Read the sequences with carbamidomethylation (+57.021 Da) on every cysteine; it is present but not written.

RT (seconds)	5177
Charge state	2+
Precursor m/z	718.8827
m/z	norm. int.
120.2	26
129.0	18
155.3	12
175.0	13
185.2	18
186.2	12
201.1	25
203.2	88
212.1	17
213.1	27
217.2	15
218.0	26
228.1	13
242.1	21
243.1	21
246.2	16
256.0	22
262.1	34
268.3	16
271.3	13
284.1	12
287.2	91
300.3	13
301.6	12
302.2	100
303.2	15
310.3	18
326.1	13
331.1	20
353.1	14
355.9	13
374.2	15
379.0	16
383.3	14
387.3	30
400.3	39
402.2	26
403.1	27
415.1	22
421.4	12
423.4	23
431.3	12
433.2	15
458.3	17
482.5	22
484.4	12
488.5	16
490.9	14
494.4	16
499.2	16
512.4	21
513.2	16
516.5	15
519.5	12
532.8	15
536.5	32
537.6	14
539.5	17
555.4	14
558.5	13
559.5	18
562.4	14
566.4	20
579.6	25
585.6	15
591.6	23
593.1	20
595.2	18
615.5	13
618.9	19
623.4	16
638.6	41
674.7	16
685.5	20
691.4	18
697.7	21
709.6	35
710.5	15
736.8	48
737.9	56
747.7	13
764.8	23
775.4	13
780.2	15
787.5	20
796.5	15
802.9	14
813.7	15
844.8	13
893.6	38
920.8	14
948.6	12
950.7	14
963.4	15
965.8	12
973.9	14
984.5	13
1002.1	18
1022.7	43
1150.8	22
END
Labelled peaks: y3 287.2, y4 400.3, y6 638.6, y9 893.6, y10 1022.7, b2 203.2, b3 302.2, b11 1150.8, y4-NH3 383.3, y7-H2O 691.4, b2-H2O 185.2, b3-H2O 284.1, a4 387.3
Interpretation: MAVLEALATHLPNG, probability 0.99
Molecular formula: C63H105N17O19S
Monoisotopic mass: 1435.7493 Da
Mass error: +1.1 ppm
From protein: Aspartate carbamoyltransferase catalytic subunit (pyrB, A9W737)
Location: 302-315
Organism: Methylorubrum extorquens
Observed mass: 1435.751 Da

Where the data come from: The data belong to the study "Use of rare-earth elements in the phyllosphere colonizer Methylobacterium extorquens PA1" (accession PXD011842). The sample derives from Methylorubrum extorquens PA1. Recorded for this sample: strain: PA1; material: bacterial cells. Digestion was done with trypsin. MS/MS on Orbitrap Fusion, fragmentation by HCD. Fragment masses are of low resolution, good to about 0.5 m/z.